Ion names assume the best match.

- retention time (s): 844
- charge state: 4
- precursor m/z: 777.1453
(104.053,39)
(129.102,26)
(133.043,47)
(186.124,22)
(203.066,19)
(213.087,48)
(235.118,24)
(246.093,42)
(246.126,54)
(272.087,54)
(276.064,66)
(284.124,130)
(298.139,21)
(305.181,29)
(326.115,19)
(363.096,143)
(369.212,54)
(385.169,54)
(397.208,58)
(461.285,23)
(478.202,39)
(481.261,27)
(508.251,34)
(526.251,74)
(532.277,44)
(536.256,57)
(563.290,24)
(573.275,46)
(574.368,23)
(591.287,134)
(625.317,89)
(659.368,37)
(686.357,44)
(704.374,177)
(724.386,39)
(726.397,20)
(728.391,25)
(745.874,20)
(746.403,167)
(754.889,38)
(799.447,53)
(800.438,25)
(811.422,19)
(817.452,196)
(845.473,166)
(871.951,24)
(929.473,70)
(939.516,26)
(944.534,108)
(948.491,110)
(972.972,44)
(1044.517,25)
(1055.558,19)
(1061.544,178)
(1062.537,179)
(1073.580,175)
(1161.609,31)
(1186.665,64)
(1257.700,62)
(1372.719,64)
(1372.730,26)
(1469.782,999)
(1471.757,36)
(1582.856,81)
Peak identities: 305.18 y3; 659.37 y6; 746.40 y7; 845.47 y8; 944.53 y9; 1073.58 y10; 1186.67 y11; 1257.70 y12; 1372.73 y13; 1469.78 y14; 1582.86 y15; 871.95 y16^2; 929.47 y17^2; 972.97 y18^2; 478.20 b4; 591.29 b5; 704.37 b6; 817.45 b7; 948.49 b8; 1062.54 b9; 1161.61 b10; 129.10 y1-H2O; 728.39 y7-H2O; 1055.56 y10-H2O; 726.40 y14-H2O^2; 573.28 b5-H2O; 686.36 b6-H2O; 799.45 b7-H2O; 800.44 b7-NH3; 1044.52 b9-H2O; 563.29 a5; 203.07 int(SD); 213.09 int(PD); 235.12 int(PH); 276.06 int(DC[+57.0215]); 284.12 int(PDA); 363.10 int(SDC[+57.0215]); 385.17 int(PEGT); 397.21 int(IPDA); 461.29 int(PHLI); 526.25 int(PDAIE); 574.37 int(PHLII); 625.32 int(PDAIEV); 104.05 immonium M; 133.04 immonium C(cam)
Interpretation: ENPHLIIMNVSDC[+57.0215]IPDAIEVVSKPEGTK, probability 99%
Molecular formula: C134H221N35O45S2
Theoretical neutral mass: 3104.5522 Da
Bonds covered: 20 of 27

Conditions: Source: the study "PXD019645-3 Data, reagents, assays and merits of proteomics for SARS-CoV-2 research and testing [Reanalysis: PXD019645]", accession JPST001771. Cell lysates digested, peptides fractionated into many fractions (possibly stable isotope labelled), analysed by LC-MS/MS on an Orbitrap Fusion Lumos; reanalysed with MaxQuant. Experimental condition: material: cells. The proteins had been digested by trypsin. Measurements were performed with Orbitrap Fusion Lumos as the instrument.